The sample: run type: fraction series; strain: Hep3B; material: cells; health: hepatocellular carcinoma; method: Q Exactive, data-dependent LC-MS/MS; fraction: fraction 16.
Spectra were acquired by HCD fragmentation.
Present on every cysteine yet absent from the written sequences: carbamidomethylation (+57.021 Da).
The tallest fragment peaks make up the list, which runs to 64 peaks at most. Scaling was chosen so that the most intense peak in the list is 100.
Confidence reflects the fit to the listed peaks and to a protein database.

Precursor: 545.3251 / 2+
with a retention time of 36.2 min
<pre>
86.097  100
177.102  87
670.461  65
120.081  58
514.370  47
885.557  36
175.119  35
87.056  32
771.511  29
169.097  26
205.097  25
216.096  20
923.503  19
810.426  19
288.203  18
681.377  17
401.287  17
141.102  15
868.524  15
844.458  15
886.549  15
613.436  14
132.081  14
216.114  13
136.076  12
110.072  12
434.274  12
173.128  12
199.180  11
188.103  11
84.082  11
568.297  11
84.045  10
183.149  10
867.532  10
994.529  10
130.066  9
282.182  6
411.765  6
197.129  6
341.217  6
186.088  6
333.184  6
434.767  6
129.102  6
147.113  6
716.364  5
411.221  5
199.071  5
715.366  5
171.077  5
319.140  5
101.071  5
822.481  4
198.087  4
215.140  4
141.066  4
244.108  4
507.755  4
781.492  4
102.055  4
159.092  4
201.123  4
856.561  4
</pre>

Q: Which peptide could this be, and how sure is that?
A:
1) GFNTGVILLR	confident, 99%

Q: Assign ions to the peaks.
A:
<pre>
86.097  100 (immonium L/I)
177.102  87 (a2)
670.461  65 (y6)
120.081  58 (immonium F)
514.370  47 (y4)
885.557  36 (y8)
175.119  35 (y1)
87.056  32 (immonium N)
771.511  29 (y7)
169.097  26 (none)
205.097  25 (b2)
216.096  20 (int. NT)
923.503  19 (none)
810.426  19 (none)
288.203  18 (y2)
681.377  17 (none)
401.287  17 (y3)
141.102  15 (none)
868.524  15 (y8-NH3)
844.458  15 (none)
886.549  15 (none)
613.436  14 (y5)
132.081  14 (none)
216.114  13 (none)
136.076  12 (none)
110.072  12 (none)
434.274  12 (y8-H2O^2)
173.128  12 (none)
199.180  11 (none)
188.103  11 (int. NT-CO)
84.082  11 (none)
568.297  11 (none)
84.045  10 (none)
183.149  10 (none)
867.532  10 (y8-H2O)
994.529  10 (none)
130.066  9 (none)
282.182  6 (none)
411.765  6 (none)
197.129  6 (none)
341.217  6 (none)
186.088  6 (none)
333.184  6 (none)
434.767  6 (y8-NH3^2)
129.102  6 (none)
147.113  6 (none)
716.364  5 (none)
411.221  5 (none)
199.071  5 (none)
715.366  5 (none)
171.077  5 (none)
319.140  5 (b3)
101.071  5 (none)
822.481  4 (none)
198.087  4 (int. NT-H2O)
215.140  4 (none)
141.066  4 (none)
244.108  4 (none)
507.755  4 (none)
781.492  4 (none)
102.055  4 (none)
159.092  4 (none)
201.123  4 (none)
856.561  4 (none)
</pre>

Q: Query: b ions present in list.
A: b2 and b3.

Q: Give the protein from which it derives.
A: Xylosyl- and glucuronyltransferase LARGE2 (LARGE2, Q8N3Y3), residues 253 to 262.

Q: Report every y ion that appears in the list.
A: y1, y2, y3, y4, y5, y6, y7 and y8.

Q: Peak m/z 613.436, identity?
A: The identity of the m/z 613.436 peak is y5: the last 5 residues (VILLR), charge 1+.